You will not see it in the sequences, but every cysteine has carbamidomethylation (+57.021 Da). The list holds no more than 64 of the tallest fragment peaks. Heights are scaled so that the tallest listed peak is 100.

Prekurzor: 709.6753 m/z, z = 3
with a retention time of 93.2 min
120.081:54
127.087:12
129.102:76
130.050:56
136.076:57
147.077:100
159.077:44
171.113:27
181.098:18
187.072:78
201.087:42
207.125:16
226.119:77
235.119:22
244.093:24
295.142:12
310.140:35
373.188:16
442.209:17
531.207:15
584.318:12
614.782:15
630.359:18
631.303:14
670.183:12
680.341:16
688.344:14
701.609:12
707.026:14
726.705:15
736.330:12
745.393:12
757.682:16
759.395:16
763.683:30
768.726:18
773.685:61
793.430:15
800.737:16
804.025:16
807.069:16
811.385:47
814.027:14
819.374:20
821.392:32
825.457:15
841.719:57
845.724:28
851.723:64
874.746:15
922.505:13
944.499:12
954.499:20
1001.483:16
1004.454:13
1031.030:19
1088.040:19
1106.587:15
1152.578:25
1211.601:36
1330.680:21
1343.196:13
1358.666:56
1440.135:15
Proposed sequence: DAGLARIQEEQFPQFSYQ
Match confidence: almost certain, 99%
Modified residues: none
Molecular formula: C95H139N25O31
Precursor mass error: -1.3 ppm
Cleavages seen: 9 of 17
Taxon: Trichoplusia ni
Annotation: 147.077 y(1)+, 187.072 b(2)+, 136.076 imm Y, 130.050 y(1)-NH3+, 1358.666 b(12)+, 120.081 imm F, 159.077 a(2)+, 1211.601 b(11)+, 310.140 y(2)+, 244.093 b(3)+, 1330.680 a(12)+, 954.499 b(9)+, 373.188 internal QFP, 825.457 b(8)+, 584.318 b(6)+

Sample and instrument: The origin of the sample is Trichoplusia ni. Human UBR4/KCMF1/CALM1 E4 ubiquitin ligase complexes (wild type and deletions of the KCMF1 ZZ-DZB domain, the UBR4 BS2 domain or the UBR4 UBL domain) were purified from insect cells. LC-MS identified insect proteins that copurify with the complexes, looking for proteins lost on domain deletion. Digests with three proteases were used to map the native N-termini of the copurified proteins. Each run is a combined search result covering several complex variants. Recorded for this sample: strain: High Five cells; material: purified recombinant human UBR4/KCMF1/CALM1 complex with copurified insect proteins; extract: HisTrap affinity and size-exclusion purification. Cleavage enzyme: Asp-N. Measured on Orbitrap Exploris 480 (HCD).